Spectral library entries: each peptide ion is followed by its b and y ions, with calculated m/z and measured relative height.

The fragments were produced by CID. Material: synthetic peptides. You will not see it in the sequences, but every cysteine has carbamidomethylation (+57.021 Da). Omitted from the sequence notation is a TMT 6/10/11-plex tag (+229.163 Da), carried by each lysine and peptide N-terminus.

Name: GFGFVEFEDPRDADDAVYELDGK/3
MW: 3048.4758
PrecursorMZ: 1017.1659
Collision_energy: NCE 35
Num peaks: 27
376.276 2 y1
433.297 12 y2
434.260 3 b2
638.350 1 b4
661.408 2 y4
737.418 2 b5
813.393 2 b12++
866.461 4 b6
896.949 100 y14++
906.426 6 b14++
953.514 2 y6
954.463 1 y15++
963.939 7 b15++
999.458 2 b16++
1048.992 1 b17++
1092.518 1 y17++
1123.620 9 y8
1142.572 2 b8
1157.040 1 y18++
1195.045 3 b19++
1238.647 8 y9
1251.587 1 b20++
1257.599 79 b9
1308.619 12 y21++
1337.611 1 b22++
1424.711 2 y11
1539.738 1 y12

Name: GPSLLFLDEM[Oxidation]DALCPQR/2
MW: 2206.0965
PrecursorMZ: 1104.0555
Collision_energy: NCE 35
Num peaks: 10
584.361 1 b4
697.445 2 b5
744.382 8 y6
844.513 1 b6
957.597 1 b7
1072.624 100 b8
1135.487 3 y9
1201.667 1 b9
1463.729 3 b11
1510.667 1 y12

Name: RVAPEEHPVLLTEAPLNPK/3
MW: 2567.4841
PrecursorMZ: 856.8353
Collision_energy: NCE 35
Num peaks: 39
376.276 7 y1
386.271 2 b1
399.258 2 y5++
434.776 1 y6++
456.261 2 b6++
473.328 22 y2
524.790 8 b7++
556.377 3 b3
573.317 3 b8++
587.371 7 y3
622.851 18 b9++
653.430 1 b4
679.393 32 b10++
700.456 3 y4
712.440 1 y11++
735.935 38 b11++
760.966 4 y12++
782.472 7 b5
786.459 11 b12++
797.508 65 y5
829.496 14 y13++
868.545 15 y6
886.499 100 b14++
894.017 2 y14++
911.515 7 b6
935.025 5 b15++
991.567 10 b16++
997.588 9 y7
1007.065 2 y16++
1048.574 46 b7
1092.117 2 y18++
1097.115 3 b18++
1098.636 12 y8
1145.626 1 b8
1211.720 5 y9
1244.695 2 b9
1324.804 4 y10
1520.925 1 y12
1771.990 2 b14

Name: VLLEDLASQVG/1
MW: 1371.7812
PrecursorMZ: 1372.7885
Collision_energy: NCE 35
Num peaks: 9
442.323 3 b2
555.407 5 b3
684.449 10 b4
799.476 46 b5
912.560 31 b6
983.597 53 b7
1070.630 25 b8
1198.688 48 b9
1297.756 100 b10

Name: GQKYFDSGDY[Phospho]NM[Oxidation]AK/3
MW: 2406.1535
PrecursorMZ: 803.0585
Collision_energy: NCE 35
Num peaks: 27
376.276 10 y1
386.758 4 b3++
415.250 1 b2
447.313 5 y2
468.289 4 b4++
476.214 1 y5++
541.824 5 b5++
594.348 2 y3
599.337 100 b6++
642.853 6 b7++
671.364 2 b8++
708.391 10 y4
728.877 19 b9++
772.508 4 b3
850.392 4 b10++
907.414 6 b11++
935.571 1 b4
951.421 6 y5
980.931 2 b12++
996.963 2 y12++
1016.450 6 b13++
1060.992 2 y13++
1066.448 2 y6
1082.640 1 b5
1123.469 3 y7
1197.667 2 b6
1210.501 16 y8

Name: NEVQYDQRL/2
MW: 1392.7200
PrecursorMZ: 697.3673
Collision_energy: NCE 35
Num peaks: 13
288.203 1 y2
344.213 2 b1
416.262 67 y3
473.256 9 b2
572.324 7 b3
631.820 15 b8++
700.383 3 b4
822.410 2 y6
863.446 5 b5
921.479 6 y7
978.473 100 b6
1050.521 2 y8
1106.532 3 b7

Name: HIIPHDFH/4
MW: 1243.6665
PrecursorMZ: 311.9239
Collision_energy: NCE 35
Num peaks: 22
156.077 27 y1
184.118 45 b1++
240.660 9 b2++
255.794 5 y6+++
276.508 89 b5+++
278.119 30 y4++
293.489 23 y7+++
297.202 20 b3++
303.145 39 y2
326.646 100 y5++
345.729 5 b4++
363.873 2 b7+++
367.229 75 b1
383.188 36 y6++
414.258 5 b5++
418.172 50 y3
439.730 7 y7++
471.772 5 b6++
480.313 23 b2
555.231 7 y4
593.397 11 b3
652.284 5 y5

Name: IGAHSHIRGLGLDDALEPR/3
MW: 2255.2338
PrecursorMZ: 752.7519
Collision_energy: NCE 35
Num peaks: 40
272.172 41 y2
343.254 6 b1
400.276 2 b2
401.214 1 y3
408.198 2 y7++
416.735 5 b6++
464.740 2 y8++
471.313 6 b3
473.277 5 b7++
514.298 1 y4
551.328 9 b8++
578.304 1 y11++
579.838 6 b9++
585.336 65 y5
608.372 11 b4
636.380 12 b10++
656.354 5 y12++
664.891 5 b11++
695.404 7 b5
700.362 38 y6
712.896 6 y13++
721.433 17 b12++
778.947 47 b13++
781.426 2 y14++
815.389 5 y7
824.942 2 y15++
832.463 6 b6
836.460 77 b14++
871.979 15 b15++
893.471 7 y16++
928.473 17 y8
928.990 21 y17++
945.547 14 b7
957.501 26 y18++
985.495 6 y9
993.042 100 b17++
1041.568 12 b18++
1098.579 1 y10
1101.648 2 b8
1155.600 9 y11

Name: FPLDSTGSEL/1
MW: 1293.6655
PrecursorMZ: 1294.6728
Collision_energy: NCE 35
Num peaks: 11
377.239 7 b1
474.291 2 b2
587.375 8 b3
593.278 1 y6
702.402 100 b4
789.434 11 b5
890.482 12 b6
918.441 42 y9
947.504 10 b7
1034.536 15 b8
1163.578 48 b9